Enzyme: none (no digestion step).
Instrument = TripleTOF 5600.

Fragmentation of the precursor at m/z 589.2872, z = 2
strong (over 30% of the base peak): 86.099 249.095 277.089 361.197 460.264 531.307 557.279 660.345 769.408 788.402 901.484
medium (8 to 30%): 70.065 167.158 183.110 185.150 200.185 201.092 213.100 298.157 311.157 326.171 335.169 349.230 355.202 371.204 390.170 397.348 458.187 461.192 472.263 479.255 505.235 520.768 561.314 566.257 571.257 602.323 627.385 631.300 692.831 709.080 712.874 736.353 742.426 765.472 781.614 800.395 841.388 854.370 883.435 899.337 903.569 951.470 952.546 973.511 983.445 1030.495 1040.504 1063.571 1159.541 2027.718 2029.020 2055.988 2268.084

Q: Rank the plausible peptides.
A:
  M(ox)ELQEAVRW - 0.99

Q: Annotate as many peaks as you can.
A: 361.197 -> y(2)+; 460.264 -> y(3)+; 531.307 -> y(4)+; 660.345 -> y(5)+; 788.402 -> y(6)+; 901.484 -> y(7)+; 277.089 -> b(2)+; 390.170 -> b(3)+; 326.171 -> b(3)-CH4SO+; 249.095 -> a(2)+; 557.279 -> p-CH4SO++; 86.099 -> immonium L/I

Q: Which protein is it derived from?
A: C-Jun-amino-terminal kinase-interacting protein 3 (MAPK8IP3, Q9UPT6), residues 543 to 551 (not unique: other genes encoding it, 1).